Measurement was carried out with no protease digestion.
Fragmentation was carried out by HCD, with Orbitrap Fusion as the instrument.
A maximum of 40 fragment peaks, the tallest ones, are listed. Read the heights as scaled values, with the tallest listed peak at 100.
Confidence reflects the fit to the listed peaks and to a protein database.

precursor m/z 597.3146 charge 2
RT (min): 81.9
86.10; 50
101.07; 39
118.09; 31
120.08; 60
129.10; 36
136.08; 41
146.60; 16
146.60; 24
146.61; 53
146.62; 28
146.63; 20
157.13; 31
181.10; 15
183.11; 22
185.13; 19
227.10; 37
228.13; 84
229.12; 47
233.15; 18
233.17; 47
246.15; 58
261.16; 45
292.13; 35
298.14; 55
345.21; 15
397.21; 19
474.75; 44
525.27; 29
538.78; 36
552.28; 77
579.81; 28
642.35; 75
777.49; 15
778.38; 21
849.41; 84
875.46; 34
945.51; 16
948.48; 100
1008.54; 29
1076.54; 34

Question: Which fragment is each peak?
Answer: 118.09 is y1 +V | 246.15 is y2 +Q | 345.21 is y3 +V | 642.35 is y6 +PEA | 261.16 is b2 +FL | 552.28 is b4 +YQ | 778.38 is b6 +PE | 849.41 is b7 +A | 948.48 is b8 +V | 1076.54 is b9 +Q | 228.13 is y2-H2O | 229.12 is y2-NH3 | 233.17 is a2 | 227.10 is internal-PE | 292.13 is internal-YQ | 298.14 is internal-PEA | 397.21 is internal-PEAV | 525.27 is internal-PEAVQ | 86.10 is L/I immonium | 101.07 is Q immonium | 120.08 is F immonium | 136.08 is Y immonium

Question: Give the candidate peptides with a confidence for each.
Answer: FLYQPEAVQV
Match confidence: secure, 99%

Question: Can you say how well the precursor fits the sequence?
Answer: theoretical_mz=597.3137; error=+1.5 ppm.

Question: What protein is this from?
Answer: Transmembrane and coiled-coil domain-containing protein 6 (TMCO6, Q96DC7), residues 451 to 460.

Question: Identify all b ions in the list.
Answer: b2, b4, b6, b7, b8 and b9.